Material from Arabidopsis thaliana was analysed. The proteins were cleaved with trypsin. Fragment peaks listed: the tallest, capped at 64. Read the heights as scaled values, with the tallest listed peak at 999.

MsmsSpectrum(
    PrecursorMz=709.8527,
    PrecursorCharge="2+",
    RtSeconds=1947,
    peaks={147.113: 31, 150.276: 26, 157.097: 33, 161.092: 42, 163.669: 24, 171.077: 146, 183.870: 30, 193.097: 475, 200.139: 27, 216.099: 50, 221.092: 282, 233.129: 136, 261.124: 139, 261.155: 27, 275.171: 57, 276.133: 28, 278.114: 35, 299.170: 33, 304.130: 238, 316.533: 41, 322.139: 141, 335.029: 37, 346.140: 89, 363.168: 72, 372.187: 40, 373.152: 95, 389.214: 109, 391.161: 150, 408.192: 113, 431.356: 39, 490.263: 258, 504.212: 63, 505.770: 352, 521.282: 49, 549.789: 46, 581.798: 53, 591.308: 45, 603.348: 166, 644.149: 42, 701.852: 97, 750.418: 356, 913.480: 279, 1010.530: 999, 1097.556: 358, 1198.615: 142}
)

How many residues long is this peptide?
The peptide has 12 residues.

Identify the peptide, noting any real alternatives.
GYTSPYFITNQK [confident, 99%]

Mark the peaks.
147.113 = y_1; 275.171 = y_2; 389.214 = y_3; 490.263 = y_4; 603.348 = y_5; 750.418 = y_6; 913.480 = y_7; 1010.530 = y_8; 505.770 = y_8(2+); 1097.556 = y_9; 1198.615 = y_10; 221.092 = b_2; 322.139 = b_3; 372.187 = y_3-NH3; 304.130 = b_3-H2O; 391.161 = b_4-H2O; 193.097 = a_2; 216.099 = int(TN); 233.129 = int(PY-CO); 261.124 = int(PY); 408.192 = int(PYF)